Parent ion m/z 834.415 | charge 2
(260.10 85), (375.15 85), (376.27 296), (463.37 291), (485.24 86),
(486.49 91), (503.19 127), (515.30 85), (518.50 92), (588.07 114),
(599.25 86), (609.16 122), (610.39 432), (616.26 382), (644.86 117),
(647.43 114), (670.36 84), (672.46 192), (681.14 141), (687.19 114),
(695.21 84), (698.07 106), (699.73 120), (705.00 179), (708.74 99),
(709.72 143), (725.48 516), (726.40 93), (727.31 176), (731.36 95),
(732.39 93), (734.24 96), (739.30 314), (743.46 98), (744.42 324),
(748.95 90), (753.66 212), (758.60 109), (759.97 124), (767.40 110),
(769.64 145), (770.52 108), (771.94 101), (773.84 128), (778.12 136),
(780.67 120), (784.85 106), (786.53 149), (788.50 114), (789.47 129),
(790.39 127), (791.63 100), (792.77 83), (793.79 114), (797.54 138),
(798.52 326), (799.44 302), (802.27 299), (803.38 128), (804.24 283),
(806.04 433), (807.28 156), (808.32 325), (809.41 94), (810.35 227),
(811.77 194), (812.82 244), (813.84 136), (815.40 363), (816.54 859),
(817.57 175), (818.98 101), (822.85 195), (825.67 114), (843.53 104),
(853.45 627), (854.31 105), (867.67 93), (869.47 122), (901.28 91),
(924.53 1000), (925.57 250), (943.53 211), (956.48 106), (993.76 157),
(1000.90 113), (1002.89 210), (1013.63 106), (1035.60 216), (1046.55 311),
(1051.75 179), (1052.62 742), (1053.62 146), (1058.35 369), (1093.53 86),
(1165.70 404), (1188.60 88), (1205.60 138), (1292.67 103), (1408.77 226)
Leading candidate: MQDQLQAQDFSK(tmt) - confident
Mods: a TMT 6/10/11-plex tag on K12
Molecular formula: C68[13C]4H115N18[15N]O24S
Monoisotopic mass: 1666.8188 Da
Backbone bonds with an ion: 10 of 11
Source protein: EH domain-containing protein 3 (Ehd3, Q9QXY6)
Position in protein: 359-370
Protein's organism: Mus musculus
Observed mass: 1666.815 Da
Stretches of unproven order: M1-Q2
What each peak is:
376.27,y1 +K(tmt)
463.37,y2 +S
610.39,y3 +F
725.48,y4 +D
853.45,y5 +Q
924.53,y6 +A
1052.62,y7 +Q
1165.70,y8 +L
647.43,y9^2+ +Q
1408.77,y10 +D
705.00,y10^2+
260.10,b2 +MQ
375.15,b3 +D
503.19,b4 +Q
616.26,b5 +L
744.42,b6 +Q
815.40,b7 +A
943.53,b8 +Q
1058.35,b9 +D
1205.60,b10 +F
1292.67,b11 +S
1035.60,y7-NH3
485.24,b4-H2O
599.25,b5-NH3
727.31,b6-NH3
825.67,p-H2O^2+
854.31,y5 isotope
925.57,y6 isotope
1053.62,y7 isotope

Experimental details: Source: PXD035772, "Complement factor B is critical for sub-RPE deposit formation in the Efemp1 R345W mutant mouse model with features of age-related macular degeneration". organism=Mus musculus. Digestion: trypsin. Spectra were acquired by CID fragmentation; the instrument was Orbitrap Fusion Lumos. Low-resolution MS/MS; allow 0.5 m/z on fragment masses.